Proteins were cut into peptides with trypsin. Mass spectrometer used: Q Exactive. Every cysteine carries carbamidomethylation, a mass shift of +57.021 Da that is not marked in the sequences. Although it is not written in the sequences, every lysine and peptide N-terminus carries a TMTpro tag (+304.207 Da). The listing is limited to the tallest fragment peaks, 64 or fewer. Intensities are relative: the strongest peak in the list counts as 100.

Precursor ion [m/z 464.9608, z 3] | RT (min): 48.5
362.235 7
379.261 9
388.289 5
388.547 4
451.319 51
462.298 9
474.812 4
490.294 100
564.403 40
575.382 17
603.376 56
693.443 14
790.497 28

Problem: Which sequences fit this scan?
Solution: GQIPEIK
Conf.: 0.99

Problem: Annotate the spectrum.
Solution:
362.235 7 b1
379.261 9 unknown
388.289 5 unknown
388.547 4 unknown
451.319 51 y1
462.298 9 a2
474.812 4 unknown
490.294 100 b2
564.403 40 y2
575.382 17 a3
603.376 56 b3
693.443 14 y3
790.497 28 y4

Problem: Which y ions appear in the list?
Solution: y1, y2, y3 and y4.

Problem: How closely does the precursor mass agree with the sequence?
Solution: The mass error is -2.0 ppm, as the calculated m/z is 464.9617.

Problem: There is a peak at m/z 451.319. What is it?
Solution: You are looking at y1 at m/z 451.319, which corresponds to the last residue (K), charge 1+.

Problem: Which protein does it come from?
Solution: Prefoldin subunit 3 (VBP1, P61758), residues 76 to 82.